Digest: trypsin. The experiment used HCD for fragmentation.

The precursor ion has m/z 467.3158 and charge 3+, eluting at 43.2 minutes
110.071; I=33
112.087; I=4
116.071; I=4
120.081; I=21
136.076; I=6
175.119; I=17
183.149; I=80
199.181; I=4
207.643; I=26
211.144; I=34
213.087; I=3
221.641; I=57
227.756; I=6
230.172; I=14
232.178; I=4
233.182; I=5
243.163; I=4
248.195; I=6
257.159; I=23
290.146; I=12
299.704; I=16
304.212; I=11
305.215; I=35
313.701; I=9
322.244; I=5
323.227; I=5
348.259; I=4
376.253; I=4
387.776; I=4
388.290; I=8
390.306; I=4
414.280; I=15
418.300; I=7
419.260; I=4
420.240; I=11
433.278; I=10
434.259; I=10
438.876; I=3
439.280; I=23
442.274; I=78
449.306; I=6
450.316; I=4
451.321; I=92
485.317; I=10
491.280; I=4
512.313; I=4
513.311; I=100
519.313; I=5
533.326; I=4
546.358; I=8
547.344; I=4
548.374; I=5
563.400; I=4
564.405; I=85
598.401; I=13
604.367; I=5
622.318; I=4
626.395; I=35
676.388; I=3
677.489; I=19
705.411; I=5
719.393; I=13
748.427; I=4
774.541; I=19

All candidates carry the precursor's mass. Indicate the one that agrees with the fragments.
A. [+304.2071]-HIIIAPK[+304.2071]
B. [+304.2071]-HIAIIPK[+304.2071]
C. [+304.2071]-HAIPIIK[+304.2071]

C
Matching b and y ions: 4 for A, 8 for B and 11 for C.

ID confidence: confident
Assigned peaks: 110.071 -> imm. H | 183.149 -> internal-IP-CO | 211.144 -> internal-IP | 221.641 -> b1++ | 257.159 -> b2++ | 305.215 -> tag ion | 313.701 -> b3++ | 387.776 -> y4++ | 414.280 -> a1+ | 442.274 -> b1+ | 451.321 -> y1+ | 485.317 -> a2+ | 513.311 -> b2+ | 564.405 -> y2+ | 598.401 -> a3+ | 626.395 -> b3+ | 677.489 -> y3+ | 774.541 -> y4+